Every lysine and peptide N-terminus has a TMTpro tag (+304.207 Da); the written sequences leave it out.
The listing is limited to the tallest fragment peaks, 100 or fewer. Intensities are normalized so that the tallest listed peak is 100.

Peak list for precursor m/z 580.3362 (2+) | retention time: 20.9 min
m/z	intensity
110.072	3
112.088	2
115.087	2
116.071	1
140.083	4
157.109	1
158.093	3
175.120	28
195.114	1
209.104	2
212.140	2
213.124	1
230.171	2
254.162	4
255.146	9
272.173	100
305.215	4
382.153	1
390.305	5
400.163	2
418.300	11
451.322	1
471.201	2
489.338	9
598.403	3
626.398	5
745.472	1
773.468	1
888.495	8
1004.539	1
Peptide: LAHFDPR
Conf.: 0.99
Also possible: n/a
Mods: only the fixed ones
Formula: C47[13C]7H83N13[15N]2O13
Theoretical neutral mass: 1158.6470 Da
Precursor mass error: +9.3 ppm
From protein: Glycerol-3-phosphate dehydrogenase [NAD(+)], cytoplasmic (Gpd1, P13707)
Location: 29-35
Organism: Mus musculus
Measured neutral mass: 1158.658 Da
Residues the ladder does not order: none
Peak identities:
mz,ion
272.173,y2
175.120,y1
418.300,b1
489.338,b2
255.146,y2-NH3
888.495,b5
390.305,a1
626.398,b3
254.162,y2-H2O
305.215,cleaved tag
110.072,H immonium
158.093,y1-NH3
598.403,a3
400.163,int. HFD
112.088,R-NH3 immonium
209.104,int. AH
471.201,int. AHFD
773.468,b4
157.109,y1-H2O
745.472,a4

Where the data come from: The sample analysed here came from Mus musculus. The sample: run type: fraction series; material: white adipose tissue; fraction: basic pH reverse phase fraction 34. Enzyme used for proteolysis: trypsin. Which instrument and fragmentation? Q Exactive HF and HCD.